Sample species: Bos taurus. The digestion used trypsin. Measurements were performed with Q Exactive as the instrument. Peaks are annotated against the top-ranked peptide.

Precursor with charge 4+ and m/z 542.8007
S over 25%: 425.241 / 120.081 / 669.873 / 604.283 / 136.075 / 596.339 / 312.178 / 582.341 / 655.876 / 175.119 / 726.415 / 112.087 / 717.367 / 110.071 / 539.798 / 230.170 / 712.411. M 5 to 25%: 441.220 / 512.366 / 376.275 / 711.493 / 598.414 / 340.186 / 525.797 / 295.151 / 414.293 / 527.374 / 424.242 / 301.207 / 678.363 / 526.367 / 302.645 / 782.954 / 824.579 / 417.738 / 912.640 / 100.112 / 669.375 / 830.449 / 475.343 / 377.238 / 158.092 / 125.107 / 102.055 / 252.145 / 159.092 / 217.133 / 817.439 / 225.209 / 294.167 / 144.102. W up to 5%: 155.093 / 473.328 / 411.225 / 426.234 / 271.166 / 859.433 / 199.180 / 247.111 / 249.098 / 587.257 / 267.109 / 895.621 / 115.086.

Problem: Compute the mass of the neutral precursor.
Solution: The value is 2167.174 Da, the product of (m/z − 1.00728) and 4.

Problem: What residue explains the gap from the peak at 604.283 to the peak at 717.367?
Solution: That is a gap of 113.084, so it matches leucine or isoleucine (L/I) (residue mass 113.084).

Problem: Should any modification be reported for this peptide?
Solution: Yes, the peptide is modified: a TMT 6/10/11-plex tag on the N-terminus.

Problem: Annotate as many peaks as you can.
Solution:
175.119,y1 +R
312.178,y2 +H
441.220,y3 +E
604.283,y4 +Y
302.645,y4++
717.367,y5 +I
830.449,y6 +L
377.238,b1 +(+229.16)-F
678.363,b4 +SVD
417.738,b5++ +R
539.798,b7++ +PF
596.339,b8++ +L
669.873,b9++ +F
726.415,b10++ +L
782.954,b11++ +I
158.092,y1-NH3
294.167,y2-H2O
295.151,y2-NH3
587.257,y4-NH3
817.439,b5-NH3
249.098,EH-H2O internal
267.109,EH internal
102.055,imm E
110.071,imm H
112.087,imm R-NH3
120.081,imm F
136.075,imm Y
230.170,cleaved tag

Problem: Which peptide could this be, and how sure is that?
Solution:
1. (+229.16)-FSVDRPFLFLIYEHR - 99%

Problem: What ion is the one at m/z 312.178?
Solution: Identity of m/z 312.178: y2 - the last 2 residues (HR), charge 1+.

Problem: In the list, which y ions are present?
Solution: y1, y2, y3, y4, y5 and y6.

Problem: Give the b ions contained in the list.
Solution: b1, b4, b5, b7, b8, b9, b10 and b11.